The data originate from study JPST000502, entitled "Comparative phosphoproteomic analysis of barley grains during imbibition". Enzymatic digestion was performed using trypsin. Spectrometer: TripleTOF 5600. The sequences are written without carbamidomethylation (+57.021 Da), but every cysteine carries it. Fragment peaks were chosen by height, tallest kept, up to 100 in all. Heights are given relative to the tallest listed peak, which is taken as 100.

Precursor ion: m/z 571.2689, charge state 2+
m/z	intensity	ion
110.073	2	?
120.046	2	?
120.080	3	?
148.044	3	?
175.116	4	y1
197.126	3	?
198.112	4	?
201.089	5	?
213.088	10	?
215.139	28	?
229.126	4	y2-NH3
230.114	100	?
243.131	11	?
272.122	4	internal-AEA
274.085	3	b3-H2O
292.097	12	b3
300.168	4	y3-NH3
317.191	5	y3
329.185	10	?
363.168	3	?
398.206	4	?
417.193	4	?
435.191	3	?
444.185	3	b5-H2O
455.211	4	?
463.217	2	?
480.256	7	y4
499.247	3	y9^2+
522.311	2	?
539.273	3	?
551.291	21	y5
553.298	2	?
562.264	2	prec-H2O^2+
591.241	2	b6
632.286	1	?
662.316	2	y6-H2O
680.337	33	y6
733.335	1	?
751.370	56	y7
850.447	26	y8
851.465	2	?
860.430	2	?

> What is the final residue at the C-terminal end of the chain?
Arginine, R.

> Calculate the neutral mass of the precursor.
1140.523 Da, found by subtracting 1.00728 from the m/z and multiplying the difference by 2.

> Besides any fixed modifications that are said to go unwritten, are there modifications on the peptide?
Yes, oxidation on M3.

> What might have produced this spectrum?
GSM(ox)VAEAYAAR, probability 99%

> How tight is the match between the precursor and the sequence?
That is an error of -0.1 ppm, since the calculated m/z is 571.2690.

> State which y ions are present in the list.
y1, y3, y4, y5, y6, y7, y8 and y9.

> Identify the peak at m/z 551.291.
At m/z 551.291 the ion is y5, which denotes the last 5 residues (AYAAR), charge 1+.

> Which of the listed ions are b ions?
b3 and b6.